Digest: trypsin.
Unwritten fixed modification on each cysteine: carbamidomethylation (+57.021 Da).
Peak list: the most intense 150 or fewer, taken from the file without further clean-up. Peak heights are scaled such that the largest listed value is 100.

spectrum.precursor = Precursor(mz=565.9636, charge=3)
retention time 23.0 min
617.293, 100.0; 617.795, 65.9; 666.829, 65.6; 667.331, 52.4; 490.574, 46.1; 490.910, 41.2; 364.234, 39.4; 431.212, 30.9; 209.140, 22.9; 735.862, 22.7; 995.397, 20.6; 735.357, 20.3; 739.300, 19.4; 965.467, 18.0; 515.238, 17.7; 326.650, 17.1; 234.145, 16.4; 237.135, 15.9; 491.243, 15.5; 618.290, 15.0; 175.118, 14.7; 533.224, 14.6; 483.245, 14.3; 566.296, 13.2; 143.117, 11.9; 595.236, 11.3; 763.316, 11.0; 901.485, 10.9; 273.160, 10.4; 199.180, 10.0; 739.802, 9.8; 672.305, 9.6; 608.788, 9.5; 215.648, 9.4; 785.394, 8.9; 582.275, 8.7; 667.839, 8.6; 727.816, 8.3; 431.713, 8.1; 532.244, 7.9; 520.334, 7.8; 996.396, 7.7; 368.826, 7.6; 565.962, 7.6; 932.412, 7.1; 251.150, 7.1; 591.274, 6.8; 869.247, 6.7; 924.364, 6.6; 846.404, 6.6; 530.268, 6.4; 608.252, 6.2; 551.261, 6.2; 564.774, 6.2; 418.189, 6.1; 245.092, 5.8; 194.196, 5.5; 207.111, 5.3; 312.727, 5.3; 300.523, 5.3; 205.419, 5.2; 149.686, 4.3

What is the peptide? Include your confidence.
LLHVAVSDSNDDVRR
Assignment confidence: 99%

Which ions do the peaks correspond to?
y1 at 175.118 | a2 at 199.180 | internal HV-CO at 209.140 | y3^2+ at 215.648 | internal HV at 237.135 | internal LH at 251.150 | y4^2+ at 273.160 | b3 at 364.234 | y7^2+ at 431.212 | y7^2+ isotope at 431.713 | y13^3+ at 490.574 | y13^3+ isotope at 490.910 | y13^3+ 2nd isotope at 491.243 | y9^2+ at 532.244 | precursor^3+ at 565.962 | precursor^3+ isotope at 566.296 | y11^2+ at 617.293 | y11^2+ isotope at 617.795 | y12^2+ at 666.829 | y12^2+ isotope at 667.331 | y13^2+ at 735.357 | y13^2+ isotope at 735.862
Further peaks fit a co-eluting peptide: GGGHHSFEDAHTPM[+15.9949]LQM[+15.9949]YSK, charge 4, m/z 566.25; its peaks: y2 at 234.145 | b6 at 533.224 | y5 at 672.305 | b9 at 924.364 | b10 at 995.397